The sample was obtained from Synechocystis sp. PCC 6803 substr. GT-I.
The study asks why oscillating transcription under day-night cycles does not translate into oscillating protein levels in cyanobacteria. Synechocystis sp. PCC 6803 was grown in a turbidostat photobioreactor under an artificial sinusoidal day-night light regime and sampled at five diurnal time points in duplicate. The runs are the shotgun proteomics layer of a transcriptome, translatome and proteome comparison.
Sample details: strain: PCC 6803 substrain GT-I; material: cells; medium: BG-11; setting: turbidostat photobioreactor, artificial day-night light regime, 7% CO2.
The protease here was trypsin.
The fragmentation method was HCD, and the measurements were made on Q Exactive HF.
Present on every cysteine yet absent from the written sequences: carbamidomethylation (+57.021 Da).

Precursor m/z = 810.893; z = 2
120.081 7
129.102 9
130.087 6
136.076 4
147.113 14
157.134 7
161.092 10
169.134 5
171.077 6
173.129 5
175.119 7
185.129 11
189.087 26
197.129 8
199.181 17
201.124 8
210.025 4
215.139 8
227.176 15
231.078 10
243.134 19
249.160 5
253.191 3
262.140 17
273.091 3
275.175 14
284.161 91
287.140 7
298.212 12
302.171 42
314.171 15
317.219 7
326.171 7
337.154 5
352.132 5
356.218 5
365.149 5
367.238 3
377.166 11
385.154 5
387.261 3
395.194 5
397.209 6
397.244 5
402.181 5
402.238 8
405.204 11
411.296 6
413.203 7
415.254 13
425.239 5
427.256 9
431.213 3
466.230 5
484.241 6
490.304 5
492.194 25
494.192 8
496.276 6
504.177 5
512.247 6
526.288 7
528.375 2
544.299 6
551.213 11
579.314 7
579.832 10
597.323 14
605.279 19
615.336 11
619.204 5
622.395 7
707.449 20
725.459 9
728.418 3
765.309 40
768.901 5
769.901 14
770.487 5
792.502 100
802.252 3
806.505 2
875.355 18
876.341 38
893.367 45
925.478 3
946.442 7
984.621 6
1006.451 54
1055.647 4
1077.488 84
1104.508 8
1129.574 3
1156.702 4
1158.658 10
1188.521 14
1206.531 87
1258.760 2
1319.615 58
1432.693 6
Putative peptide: TSILEAIQCLDDDK, probability 99%
Mods: only the fixed ones
Molecular formula: C67H113N17O27S
Explained intensity: 66%
Cleavages seen: 12 of 13
Protein match: Slr1056 protein (slr1056, P73021)
Marked peaks:
284.161,b3-H2O
1206.531,y10
1077.488,y9
1319.615,y11
1006.451,y8
893.367,y7
302.171,b3
765.309,y6
876.341,y7-NH3
189.087,b2
492.194,y4
243.134,LE internal
605.279,y5
875.355,y7-H2O
262.140,y2
199.181,IL-CO internal
227.176,IL internal
314.171,LEA internal
1188.521,y10-H2O
147.113,y1
597.323,b6-H2O
415.254,b4
377.166,y3
615.336,b6
185.129,AI internal
161.092,a2
427.256,ILEA internal
129.102,y1-H2O
215.139,LE-CO internal
201.124,SI internal
157.134,AI-CO internal
526.288,b5-H2O
171.077,b2-H2O
544.299,b5
130.087,y1-NH3
1432.693,y12
356.218,ILE internal
173.129,SI-CO internal
504.177,CLDD internal
402.181,IQC internal
397.244,b4-H2O
728.418,b7
387.261,a4